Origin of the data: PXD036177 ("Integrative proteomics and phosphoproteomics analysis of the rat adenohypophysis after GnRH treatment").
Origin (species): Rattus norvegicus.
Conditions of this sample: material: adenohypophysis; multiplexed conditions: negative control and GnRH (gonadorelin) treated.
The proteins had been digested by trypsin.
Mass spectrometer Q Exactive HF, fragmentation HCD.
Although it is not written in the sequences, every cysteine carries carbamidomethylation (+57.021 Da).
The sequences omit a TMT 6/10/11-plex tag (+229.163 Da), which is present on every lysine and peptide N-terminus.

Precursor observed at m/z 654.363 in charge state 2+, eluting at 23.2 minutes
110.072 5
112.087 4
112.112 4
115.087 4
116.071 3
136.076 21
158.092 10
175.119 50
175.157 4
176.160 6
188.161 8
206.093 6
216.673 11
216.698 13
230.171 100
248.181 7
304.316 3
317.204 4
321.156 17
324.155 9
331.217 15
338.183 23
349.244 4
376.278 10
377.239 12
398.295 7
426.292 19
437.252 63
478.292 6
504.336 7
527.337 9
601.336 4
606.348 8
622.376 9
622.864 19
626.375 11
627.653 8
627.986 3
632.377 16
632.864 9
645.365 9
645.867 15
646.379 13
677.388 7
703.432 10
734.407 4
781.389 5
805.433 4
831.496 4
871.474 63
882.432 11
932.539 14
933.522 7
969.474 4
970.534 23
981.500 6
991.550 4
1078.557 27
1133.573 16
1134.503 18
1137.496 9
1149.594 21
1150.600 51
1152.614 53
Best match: PVTQTDVYR
Match confidence: high
Other contenders: none found
Modifications: only the fixed ones | Share of listed intensity explained: 45% | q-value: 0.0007 | Organism: Rattus norvegicus | Residues the ladder does not order: Q4-D6
Explained peaks: 112.087 [R-NH3 immonium], 136.076 [Y immonium], 158.092 [y1-NH3], 175.119 [y1], 230.171 [tag ion], 321.156 [y2-NH3], 338.183 [y2], 398.295 [a2], 426.292 [b2], 437.252 [y3], 527.337 [b3], 781.389 [y6], 871.474 [b6], 882.432 [y7], 970.534 [b7], 981.500 [y8]